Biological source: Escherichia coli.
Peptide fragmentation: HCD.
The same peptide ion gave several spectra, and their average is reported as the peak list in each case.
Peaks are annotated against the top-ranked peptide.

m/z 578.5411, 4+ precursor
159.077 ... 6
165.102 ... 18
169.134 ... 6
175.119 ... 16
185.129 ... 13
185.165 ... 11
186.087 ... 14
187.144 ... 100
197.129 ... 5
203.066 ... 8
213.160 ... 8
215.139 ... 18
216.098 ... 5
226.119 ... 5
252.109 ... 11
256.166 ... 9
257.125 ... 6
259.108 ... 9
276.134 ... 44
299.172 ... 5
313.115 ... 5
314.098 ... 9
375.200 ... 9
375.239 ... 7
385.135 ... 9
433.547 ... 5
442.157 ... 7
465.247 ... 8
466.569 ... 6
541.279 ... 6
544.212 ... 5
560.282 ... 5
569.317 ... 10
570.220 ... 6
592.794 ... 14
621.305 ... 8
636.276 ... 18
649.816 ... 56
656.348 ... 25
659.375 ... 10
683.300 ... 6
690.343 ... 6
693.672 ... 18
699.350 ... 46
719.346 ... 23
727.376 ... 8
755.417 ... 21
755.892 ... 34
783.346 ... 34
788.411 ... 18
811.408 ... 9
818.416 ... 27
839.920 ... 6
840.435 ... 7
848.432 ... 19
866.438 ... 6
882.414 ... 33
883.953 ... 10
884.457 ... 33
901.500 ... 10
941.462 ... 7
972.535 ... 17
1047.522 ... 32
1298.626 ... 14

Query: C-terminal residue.
R (arginine).

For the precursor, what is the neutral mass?
2310.135 Da, found by subtracting 1.00728 from the m/z and multiplying the difference by 4.

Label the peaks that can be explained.
y1	175.119
internal-LV-28	185.165
internal-GQ	186.087
a2	187.144
b2-18	197.129
internal-SD	203.066
internal-LV	213.160
b2	215.139
internal-QS	216.098
internal-GGH	252.109
internal-AGQ	257.125
internal-GQL	299.172
y3	375.239
y12^3	433.547
y13^3	466.569
y5	569.317
y10^2	592.794
y11^2	621.305
y12^2	649.816
y6	656.348
y13-18^2	690.343
y13^2	699.350
y7	755.417
y14^2	755.892
y15-17^2	811.408
y16-17^2	839.920
y16-17^2 M+1	840.435
y16^2	848.432
y17^2	883.953
y8	884.457
y18^2	941.462
y9	1047.522
y12	1298.626

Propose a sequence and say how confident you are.
TLQSDAGQLVGGHYEVSGHSIR (confident)

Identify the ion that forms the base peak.
At m/z 187.144: a2, corresponding to the first 2 residues (TL), charge 1+, minus CO.

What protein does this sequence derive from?
Putative Lon protease homolog (ycbZ, P75867), residues 79 to 100.